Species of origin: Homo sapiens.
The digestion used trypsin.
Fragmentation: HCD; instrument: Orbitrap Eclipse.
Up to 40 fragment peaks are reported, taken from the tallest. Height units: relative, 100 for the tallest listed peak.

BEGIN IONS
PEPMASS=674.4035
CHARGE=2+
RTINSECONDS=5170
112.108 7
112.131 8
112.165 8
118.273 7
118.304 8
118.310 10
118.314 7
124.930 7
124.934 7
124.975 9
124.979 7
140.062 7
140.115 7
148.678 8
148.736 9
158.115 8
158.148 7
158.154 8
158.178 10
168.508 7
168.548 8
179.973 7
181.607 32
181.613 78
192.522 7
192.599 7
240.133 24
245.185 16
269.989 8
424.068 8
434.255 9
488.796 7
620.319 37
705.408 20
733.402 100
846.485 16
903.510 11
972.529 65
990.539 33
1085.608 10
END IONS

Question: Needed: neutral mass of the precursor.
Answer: Result 1346.792 Da; calc: (m/z − 1.00728) × 2.

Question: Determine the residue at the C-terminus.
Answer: That is leucine or isoleucine (L/I).

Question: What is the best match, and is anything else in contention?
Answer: (tmtpro)-EEGILGSILL
Confidence: 99%

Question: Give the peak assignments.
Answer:
245.185	y2 +LL
434.255	b1 +(tmtpro)-E
620.319	b3 +EG
733.402	b4 +I
846.485	b5 +L
903.510	b6 +G
990.539	b7 +S
972.529	b7-H2O
1085.608	b8-H2O
705.408	a4

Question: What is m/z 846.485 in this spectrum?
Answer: The peak at m/z 846.485 is assigned to b5, which represents the first 5 residues (EEGIL), charge 1+.